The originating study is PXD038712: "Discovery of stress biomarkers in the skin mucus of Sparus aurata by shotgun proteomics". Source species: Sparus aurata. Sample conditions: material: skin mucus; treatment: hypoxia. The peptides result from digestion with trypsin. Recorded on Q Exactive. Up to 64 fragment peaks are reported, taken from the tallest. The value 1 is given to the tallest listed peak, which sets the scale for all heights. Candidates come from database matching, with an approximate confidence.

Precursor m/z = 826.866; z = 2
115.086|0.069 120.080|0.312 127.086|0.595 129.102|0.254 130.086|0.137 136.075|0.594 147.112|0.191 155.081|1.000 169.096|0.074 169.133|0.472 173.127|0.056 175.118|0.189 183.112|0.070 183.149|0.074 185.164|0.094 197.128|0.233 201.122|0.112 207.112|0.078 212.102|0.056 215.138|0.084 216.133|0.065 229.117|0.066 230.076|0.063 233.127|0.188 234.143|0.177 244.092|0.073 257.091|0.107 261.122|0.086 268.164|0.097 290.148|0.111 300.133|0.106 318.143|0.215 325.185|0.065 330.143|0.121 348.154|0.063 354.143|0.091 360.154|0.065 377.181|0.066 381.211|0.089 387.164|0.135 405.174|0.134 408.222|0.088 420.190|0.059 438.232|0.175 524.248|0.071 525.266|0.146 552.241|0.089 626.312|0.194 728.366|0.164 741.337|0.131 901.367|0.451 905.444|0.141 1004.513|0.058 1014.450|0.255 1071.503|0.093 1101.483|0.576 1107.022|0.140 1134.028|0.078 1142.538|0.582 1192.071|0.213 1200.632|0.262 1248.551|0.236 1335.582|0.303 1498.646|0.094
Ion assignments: 120.08 F immonium, 127.09 a2, 129.10 y1-18, 130.09 y1-17, 136.08 Y immonium, 147.11 y1, 155.08 b2, 173.13 internal SI-28, 183.11 internal SI-18, 201.12 internal SI, 216.13 y2-18, 233.13 internal PY-28, 234.14 y2, 261.12 internal PY, 290.15 a3, 300.13 b3-18, 318.14 b3, 330.14 internal PYS-18, 348.15 internal PYS, 377.18 a4, 381.21 y3, 387.16 b4-18, 405.17 b4, 438.23 y4, 524.25 a5, 525.27 y5, 552.24 b5, 626.31 y6, 741.34 y7, 901.37 y8, 1014.45 y9, 1101.48 y10, 1248.55 y11, 1335.58 y12, 1498.65 y13
Best candidate: GPYSFSIC(cam)DTSGFSK
Probability: 0.99
Modified residues: carbamidomethylation on C8
Elemental formula: C73H105N17O25S
Monoisotopic mass: 1651.7188 Da
Share of listed intensity explained: 66%
Protein match: E1 ubiquitin-activating enzyme (uba7, A0A671XK77)
Residues: 225-239
Taxon: Sparus aurata
Residues whose order the peaks leave open: G1-P2